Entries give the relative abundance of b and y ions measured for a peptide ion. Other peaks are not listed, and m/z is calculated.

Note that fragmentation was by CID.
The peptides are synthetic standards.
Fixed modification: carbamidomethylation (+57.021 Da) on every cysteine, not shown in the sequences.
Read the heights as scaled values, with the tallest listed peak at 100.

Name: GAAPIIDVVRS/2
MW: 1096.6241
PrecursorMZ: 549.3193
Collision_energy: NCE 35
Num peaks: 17
200.103 2 b3
262.151 4 y2
361.219 3 y3
410.240 3 b5
449.771 100 y8(2+)
460.288 3 y4
485.290 21 y9(2+)
496.798 57 b10(2+)
520.809 8 y10(2+)
523.324 6 b6
575.315 8 y5
638.351 2 b7
688.399 7 y6
737.419 3 b8
801.483 2 y7
836.488 5 b9
898.536 14 y8

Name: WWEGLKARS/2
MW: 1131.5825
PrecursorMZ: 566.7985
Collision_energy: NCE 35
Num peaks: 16
262.151 4 y2
316.198 4 y6(2+)
333.188 17 y3
373.166 24 b2
380.719 7 y7(2+)
461.283 22 y4
473.759 31 y8(2+)
502.208 15 b3
514.277 19 b8(2+)
574.367 4 y5
631.389 53 y6
672.314 5 b5
760.431 100 y7
800.409 1 b6
871.446 2 b7
946.510 7 y8

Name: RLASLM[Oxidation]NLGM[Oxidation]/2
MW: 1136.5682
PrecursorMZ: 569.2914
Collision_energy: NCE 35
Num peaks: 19
166.053 7 y1
223.075 45 y2
270.192 5 b2
336.159 11 y3
341.230 17 b3
401.716 2 b7(2+)
428.262 8 b4
450.202 23 y4
458.258 9 b8(2+)
486.768 5 b9(2+)
541.346 26 b5
597.237 17 y5
688.381 34 b6
710.321 7 y6
797.353 15 y7
802.424 20 b7
868.390 6 y8
915.508 100 b8
972.530 43 b9

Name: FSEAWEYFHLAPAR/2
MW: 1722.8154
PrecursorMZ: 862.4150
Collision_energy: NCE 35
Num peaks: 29
246.156 12 y2
343.209 62 y3
364.150 9 b3
414.246 79 y4
435.187 9 b4
487.764 6 y8(2+)
527.330 41 y5
552.285 6 y9(2+)
599.254 12 b9(2+)
621.267 9 b5
645.325 29 y10(2+)
655.796 9 b10(2+)
664.389 100 y6
680.844 38 y11(2+)
745.365 35 y12(2+)
750.309 15 b6
788.881 12 y13(2+)
811.457 71 y7
913.373 12 b7
974.521 82 y8
1060.441 9 b8
1103.563 85 y9
1197.500 35 b9
1289.643 44 y10
1310.584 71 b10
1360.680 6 y11
1381.621 74 b11
1478.674 9 b12
1549.711 6 b13

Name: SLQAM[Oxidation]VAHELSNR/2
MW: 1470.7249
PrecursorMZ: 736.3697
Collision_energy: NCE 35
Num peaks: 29
289.162 4 y2
329.182 9 b3
376.194 24 y3
378.193 1 y6(2+)
400.219 9 b4
413.712 2 y7(2+)
427.713 1 b8(2+)
463.246 2 y8(2+)
489.278 44 y4
492.234 1 b9(2+)
536.764 8 y9(2+)
547.254 7 b5
572.282 25 y10(2+)
618.321 64 y5
636.312 54 y11(2+)
646.323 10 b6
692.854 8 y12(2+)
717.360 13 b7
755.379 87 y6
826.417 100 y7
854.419 24 b8
925.485 48 y8
983.461 26 b9
1072.520 23 y9
1096.546 23 b10
1143.557 29 y10
1183.578 3 b11
1271.616 6 y11
1297.620 7 b12

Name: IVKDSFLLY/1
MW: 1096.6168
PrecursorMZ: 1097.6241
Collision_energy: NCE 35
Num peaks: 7
456.282 5 b4
543.314 2 b5
555.318 1 y4
690.382 13 b6
803.466 36 b7
885.472 11 y7
916.550 100 b8

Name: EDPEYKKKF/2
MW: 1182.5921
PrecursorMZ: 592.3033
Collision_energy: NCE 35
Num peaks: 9
294.181 3 y2
470.269 100 y7(2+)
471.172 10 b4
509.764 12 b8(2+)
527.782 3 y8(2+)
550.371 3 y4
713.434 3 y5
890.425 2 b7
939.530 2 y7

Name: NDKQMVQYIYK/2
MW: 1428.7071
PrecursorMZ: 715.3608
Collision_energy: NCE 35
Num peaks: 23
309.139 2 b5(2+)
310.176 26 y2
358.172 12 b3
407.229 2 y6(2+)
423.260 14 y3
472.749 9 y7(2+)
486.231 26 b4
504.234 7 b8(2+)
536.778 2 y8(2+)
560.776 14 b9(2+)
586.324 31 y4
600.826 100 y9(2+)
617.271 16 b5
642.308 16 b10(2+)
658.339 33 y10(2+)
813.451 34 y6
844.398 9 b7
944.491 78 y7
1007.461 14 b8
1072.550 84 y8
1120.546 33 b9
1200.645 5 y9
1283.609 16 b10

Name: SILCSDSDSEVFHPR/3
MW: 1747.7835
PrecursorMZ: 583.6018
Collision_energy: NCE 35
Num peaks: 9
201.123 5 b2
314.207 3 b3
474.238 3 b4
537.254 3 y9(2+)
556.299 4 y4
638.284 10 y11(2+)
718.299 41 y12(2+)
763.329 1 b7
774.841 100 y13(2+)

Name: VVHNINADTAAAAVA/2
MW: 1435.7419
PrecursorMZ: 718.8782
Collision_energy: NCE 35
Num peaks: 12
260.160 1 y3
553.783 10 b11(2+)
589.302 84 b12(2+)
624.820 53 b13(2+)
674.354 100 b14(2+)
677.373 3 b6
748.410 3 b7
863.437 3 b8
964.485 3 b9
1035.522 3 b10
1106.559 7 b11
1177.596 11 b12

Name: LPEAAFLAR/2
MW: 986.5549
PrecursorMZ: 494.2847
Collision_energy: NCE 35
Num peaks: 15
175.119 1 y1
211.144 8 b2
246.156 5 y2
340.187 6 b3
359.240 9 y3
411.224 5 b4
437.743 100 y8(2+)
482.261 4 b5
506.309 17 y4
577.346 19 y5
629.329 3 b6
648.383 25 y6
742.413 1 b7
777.425 30 y7
874.478 8 y8

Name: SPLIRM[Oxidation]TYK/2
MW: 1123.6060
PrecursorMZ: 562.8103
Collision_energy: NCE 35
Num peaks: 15
185.092 9 b2
298.176 30 b3
310.176 27 y2
408.226 11 b7(2+)
411.224 18 y3
414.226 2 y6(2+)
470.768 32 y7(2+)
489.758 25 b8(2+)
519.294 64 y8(2+)
567.361 9 b5
714.360 48 y5
815.444 39 b7
827.444 27 y6
940.528 20 y7
978.508 100 b8